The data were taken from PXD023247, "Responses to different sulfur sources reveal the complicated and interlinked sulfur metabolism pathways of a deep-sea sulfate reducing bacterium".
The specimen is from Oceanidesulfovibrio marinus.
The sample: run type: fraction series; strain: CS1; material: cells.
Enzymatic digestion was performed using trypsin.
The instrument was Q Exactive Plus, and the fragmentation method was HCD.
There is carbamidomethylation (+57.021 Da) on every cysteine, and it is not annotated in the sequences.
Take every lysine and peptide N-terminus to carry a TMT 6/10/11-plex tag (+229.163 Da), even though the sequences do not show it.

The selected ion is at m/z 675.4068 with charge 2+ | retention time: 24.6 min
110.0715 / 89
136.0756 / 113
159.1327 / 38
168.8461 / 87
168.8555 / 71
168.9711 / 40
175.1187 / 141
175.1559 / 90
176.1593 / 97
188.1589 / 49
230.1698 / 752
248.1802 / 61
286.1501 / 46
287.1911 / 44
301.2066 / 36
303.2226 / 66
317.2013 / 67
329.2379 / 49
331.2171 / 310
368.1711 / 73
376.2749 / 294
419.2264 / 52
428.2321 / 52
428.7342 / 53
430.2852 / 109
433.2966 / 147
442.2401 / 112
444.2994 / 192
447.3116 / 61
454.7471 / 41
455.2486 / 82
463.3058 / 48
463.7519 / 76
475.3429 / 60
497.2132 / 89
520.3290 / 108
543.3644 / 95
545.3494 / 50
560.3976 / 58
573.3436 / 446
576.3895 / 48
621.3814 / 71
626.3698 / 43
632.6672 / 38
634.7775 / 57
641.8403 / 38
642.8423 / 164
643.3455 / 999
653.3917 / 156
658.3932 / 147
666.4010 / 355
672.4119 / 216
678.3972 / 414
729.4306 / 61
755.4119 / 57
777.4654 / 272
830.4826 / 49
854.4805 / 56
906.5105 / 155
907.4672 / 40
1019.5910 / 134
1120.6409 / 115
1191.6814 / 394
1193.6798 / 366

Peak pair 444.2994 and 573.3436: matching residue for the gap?
Subtraction gives 129.0442, which matches the residue mass of glutamate (E) (129.0426).

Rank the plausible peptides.
TLEVGTSGK - confident, 99%

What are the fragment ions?
ion	m/z
intact tag	230.1698
b3	573.3436
y5	678.3972
prec-18^2	666.4010
b1	331.2171
y1	376.2749
y6	777.4654
b4	672.4119
b2	444.2994
y7	906.5105
y2	433.2966
y8	1019.5910
y3	520.3290
y4	621.3814
a1	303.2226
b5	729.4306
a3	545.3494
b6	830.4826

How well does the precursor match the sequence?
Taking 675.4057 as the calculated m/z, the error equals +1.7 ppm.

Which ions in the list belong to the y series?
y1, y2, y3, y4, y5, y6, y7 and y8.